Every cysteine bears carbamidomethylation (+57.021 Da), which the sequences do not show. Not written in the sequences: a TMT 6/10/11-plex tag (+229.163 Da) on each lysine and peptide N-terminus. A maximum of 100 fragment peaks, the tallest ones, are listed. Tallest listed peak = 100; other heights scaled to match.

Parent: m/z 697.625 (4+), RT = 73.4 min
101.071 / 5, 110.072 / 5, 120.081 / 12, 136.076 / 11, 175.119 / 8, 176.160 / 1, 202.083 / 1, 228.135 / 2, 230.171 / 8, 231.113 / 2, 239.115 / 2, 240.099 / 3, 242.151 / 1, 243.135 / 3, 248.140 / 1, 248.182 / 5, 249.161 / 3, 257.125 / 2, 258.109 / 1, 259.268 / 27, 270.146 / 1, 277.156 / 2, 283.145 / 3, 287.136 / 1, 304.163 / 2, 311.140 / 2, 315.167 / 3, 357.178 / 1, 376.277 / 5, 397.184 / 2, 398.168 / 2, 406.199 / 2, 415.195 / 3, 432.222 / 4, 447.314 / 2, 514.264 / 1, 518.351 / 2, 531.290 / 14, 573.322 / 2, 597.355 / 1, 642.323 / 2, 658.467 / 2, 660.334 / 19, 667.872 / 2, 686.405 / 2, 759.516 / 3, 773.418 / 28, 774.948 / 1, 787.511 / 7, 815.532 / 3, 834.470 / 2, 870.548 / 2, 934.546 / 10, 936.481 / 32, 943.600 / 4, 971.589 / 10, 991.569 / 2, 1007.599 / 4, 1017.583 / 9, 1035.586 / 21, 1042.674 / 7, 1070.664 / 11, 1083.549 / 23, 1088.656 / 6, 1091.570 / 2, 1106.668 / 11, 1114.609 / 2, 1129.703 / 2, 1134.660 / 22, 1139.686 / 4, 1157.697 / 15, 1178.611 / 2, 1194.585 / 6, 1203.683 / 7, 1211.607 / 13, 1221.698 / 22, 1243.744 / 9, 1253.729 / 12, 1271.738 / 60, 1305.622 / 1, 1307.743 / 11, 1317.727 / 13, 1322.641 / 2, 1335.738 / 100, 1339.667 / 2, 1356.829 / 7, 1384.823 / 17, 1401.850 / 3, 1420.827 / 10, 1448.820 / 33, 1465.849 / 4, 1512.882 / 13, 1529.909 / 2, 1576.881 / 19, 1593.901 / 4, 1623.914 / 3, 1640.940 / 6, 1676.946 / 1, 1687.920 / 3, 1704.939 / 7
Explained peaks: 101.07 is Imm-Q, 120.08 is Imm-F, 136.08 is Imm-Y, 175.12 is y1, 202.08 is internal SN, 228.14 is internal NI, 230.17 is cleaved tag, 240.10 is internal QE-H2O, 242.15 is internal IQ, 243.14 is internal LE, 249.16 is internal YL-CO, 257.13 is internal QQ, 258.11 is internal QE, 277.16 is internal YL, 283.15 is internal FY-CO, 287.14 is y2-NH3, 304.16 is y2, 311.14 is internal FY, 315.17 is internal SNI, 357.18 is internal EVQ, 406.20 is internal YLE, 415.20 is y3-NH3, 432.22 is y3, 514.26 is y4-NH3, 531.29 is y4, 642.32 is y5-H2O, 658.47 is b2, 660.33 is y5, 759.52 is a3, 773.42 is y6, 787.51 is b3, 870.55 is b4-CH4SO, 934.55 is b4, 936.48 is y7, 971.59 is b5-CH4SO, 1007.60 is a5, 1017.58 is b5-H2O, 1035.59 is b5, 1070.66 is b6-CH4SO, 1083.55 is y8, 1106.67 is a6, 1134.66 is b6, 1157.70 is b7-CH4SO, 1194.59 is y9-NH3, 1203.68 is b7-H2O, 1211.61 is y9, 1221.70 is b7, 1271.74 is b8-CH4SO, 1307.74 is a8, 1317.73 is b8-H2O, 1322.64 is y10-NH3, 1335.74 is b8, 1339.67 is y10, 1384.82 is b9-CH4SO, 1420.83 is a9, 1448.82 is b9, 1512.88 is b10-CH4SO, 1576.88 is b10, 1640.94 is b11-CH4SO, 1676.95 is a11, 1687.92 is b11-NH3, 1704.94 is b11
Peptide call: AKEM[Oxidation]TVSNIQQFYLEVQER
Confidence: 0.99
Also possible: nothing close
Molecular formula: C117[13C]8H201N29[15N]2O38S
Calculated mass: 2786.4679 Da
Share of listed intensity explained: 82%
Bond coverage: 17 of 18
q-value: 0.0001
Protein: DEAD-box ATP-dependent RNA helicase CshA (cshA, P96614)
Protein positions: 208-226
Protein's organism: Bacillus subtilis

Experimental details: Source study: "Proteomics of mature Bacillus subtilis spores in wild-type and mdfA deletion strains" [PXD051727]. Source organism: Bacillus subtilis PY79. Sample conditions: strain: PY79; material: mature spores; extract: high pH reversed-phase peptide fraction; fraction: 5. The digest was prepared with trypsin. Spectrometer: Orbitrap Fusion.